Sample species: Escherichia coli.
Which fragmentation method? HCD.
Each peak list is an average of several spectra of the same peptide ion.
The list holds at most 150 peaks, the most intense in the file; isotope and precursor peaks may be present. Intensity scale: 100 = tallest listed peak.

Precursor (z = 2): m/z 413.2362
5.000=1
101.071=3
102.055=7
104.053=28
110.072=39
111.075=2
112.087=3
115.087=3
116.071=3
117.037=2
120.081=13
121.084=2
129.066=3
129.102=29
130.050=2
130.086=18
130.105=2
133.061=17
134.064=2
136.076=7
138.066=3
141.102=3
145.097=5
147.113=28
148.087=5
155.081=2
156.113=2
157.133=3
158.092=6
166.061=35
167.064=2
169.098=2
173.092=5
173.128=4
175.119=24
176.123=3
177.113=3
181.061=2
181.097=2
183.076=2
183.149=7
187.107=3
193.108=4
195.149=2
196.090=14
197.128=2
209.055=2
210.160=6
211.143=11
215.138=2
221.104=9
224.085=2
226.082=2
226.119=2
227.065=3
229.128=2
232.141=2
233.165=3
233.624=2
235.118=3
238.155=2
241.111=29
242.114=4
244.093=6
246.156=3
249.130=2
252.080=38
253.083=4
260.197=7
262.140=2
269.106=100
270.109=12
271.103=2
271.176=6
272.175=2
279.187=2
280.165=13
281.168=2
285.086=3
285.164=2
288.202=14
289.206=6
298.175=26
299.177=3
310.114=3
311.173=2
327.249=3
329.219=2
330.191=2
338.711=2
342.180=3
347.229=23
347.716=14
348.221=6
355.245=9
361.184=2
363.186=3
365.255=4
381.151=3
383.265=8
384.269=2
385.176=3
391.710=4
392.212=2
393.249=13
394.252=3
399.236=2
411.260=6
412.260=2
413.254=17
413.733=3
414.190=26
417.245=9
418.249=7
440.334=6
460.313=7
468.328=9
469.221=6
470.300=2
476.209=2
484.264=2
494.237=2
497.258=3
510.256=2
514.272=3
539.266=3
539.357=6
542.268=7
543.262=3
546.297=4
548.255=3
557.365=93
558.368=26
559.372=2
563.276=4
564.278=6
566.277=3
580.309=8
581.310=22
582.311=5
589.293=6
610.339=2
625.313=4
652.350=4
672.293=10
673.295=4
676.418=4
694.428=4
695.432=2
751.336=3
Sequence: MHPLSIK, 0.99
Modified residues: none | Formula: C37H64N10O9S | Theoretical neutral mass: 824.4578 Da | Matched intensity: 48% | From protein: Sensor histidine kinase EnvZ (envZ, P0AEJ4)
Fragment assignments: immonium M = 104.053, immonium H = 110.072, immonium H iso1 = 111.075, y1-H2O = 129.102, y1-NH3 = 130.086, y1-H2O iso1 = 130.105, y1 = 147.113, internal PL-CO = 183.149, internal PL = 211.143, internal HP = 235.118, a2 = 241.111, a2 iso1 = 242.114, y2 = 260.197, b2 = 269.106, b2 iso1 = 270.109, y5++ = 279.187, internal PLS-H2O = 280.165, internal PLS-H2O iso1 = 281.168, internal PLS = 298.175, internal PLS iso1 = 299.177, y3-H2O = 329.219, y6-H2O++ = 338.711, y3 = 347.229, y6++ = 347.716, y6++ iso1 = 348.221, internal PLSI = 411.260, internal PLSI iso1 = 412.260, y4 = 460.313, y5-H2O = 539.357, y5 = 557.365, y5 iso1 = 558.368, y5 iso2 = 559.372, b5 = 566.277, y6-H2O = 676.418, y6 = 694.428, y6 iso1 = 695.432